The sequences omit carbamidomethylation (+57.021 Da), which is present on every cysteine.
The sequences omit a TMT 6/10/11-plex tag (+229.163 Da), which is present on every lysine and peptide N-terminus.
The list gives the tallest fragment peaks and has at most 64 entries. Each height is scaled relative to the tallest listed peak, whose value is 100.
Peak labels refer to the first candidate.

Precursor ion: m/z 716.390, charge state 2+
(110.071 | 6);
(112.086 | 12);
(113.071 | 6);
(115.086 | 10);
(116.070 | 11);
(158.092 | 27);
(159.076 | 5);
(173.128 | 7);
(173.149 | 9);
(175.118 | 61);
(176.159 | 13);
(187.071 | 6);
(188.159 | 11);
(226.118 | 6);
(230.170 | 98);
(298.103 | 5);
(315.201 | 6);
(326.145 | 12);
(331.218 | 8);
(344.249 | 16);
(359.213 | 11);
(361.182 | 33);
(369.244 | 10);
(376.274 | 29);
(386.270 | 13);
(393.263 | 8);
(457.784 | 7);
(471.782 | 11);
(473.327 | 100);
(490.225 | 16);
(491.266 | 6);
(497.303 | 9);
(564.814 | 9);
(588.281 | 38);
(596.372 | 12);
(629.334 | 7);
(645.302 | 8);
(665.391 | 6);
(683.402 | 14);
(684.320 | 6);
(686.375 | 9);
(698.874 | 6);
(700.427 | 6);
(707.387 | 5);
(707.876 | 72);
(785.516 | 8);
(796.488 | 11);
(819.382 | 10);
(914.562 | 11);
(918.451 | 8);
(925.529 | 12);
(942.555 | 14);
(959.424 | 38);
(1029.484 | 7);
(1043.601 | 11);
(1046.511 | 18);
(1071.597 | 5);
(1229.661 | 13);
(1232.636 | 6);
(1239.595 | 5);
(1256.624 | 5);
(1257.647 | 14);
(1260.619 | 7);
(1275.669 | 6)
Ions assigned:
  175.118 y1+ +R
  361.182 y3+ +GE
  490.225 y4+ +E
  819.382 y7+ +SIE
  918.451 y8+ +V
  1046.511 y9+ +Q
  386.270 b1+ +R
  700.427 b4+ +QVS
  942.555 b6+ +IE
  471.782 b6++
  1071.597 b7+ +E
  564.814 b8++ +G
  629.334 b9++ +E
  158.092 y1-NH3+
  1029.484 y9-NH3+
  497.303 b2-NH3+
  596.372 b3-NH3+
  683.402 b4-NH3+
  796.488 b5-NH3+
  925.529 b6-NH3+
  914.562 a6+
  1043.601 a7+
  707.387 precursor-H2O++
  707.876 precursor-NH3++
  112.086 immonium R-NH3
  230.170 intact tag
Top hit: RQVSIEEGER
P(correct): 99%
Alternative assignments: none found
Molecular formula: C56[13C]4H103N18[15N]O21
Theoretical neutral mass: 1430.7680 Da
Intensity explained: 51%
Backbone bonds with an ion: 8 of 9
Order taken from the database: I5-E6

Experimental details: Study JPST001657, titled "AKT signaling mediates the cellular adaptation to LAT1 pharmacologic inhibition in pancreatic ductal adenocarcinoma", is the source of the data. The specimen is from Homo sapiens. Sample conditions: strain: MIA PaCa-2; material: cells. Peptides were generated by digestion with trypsin. Instrument used: Q Exactive.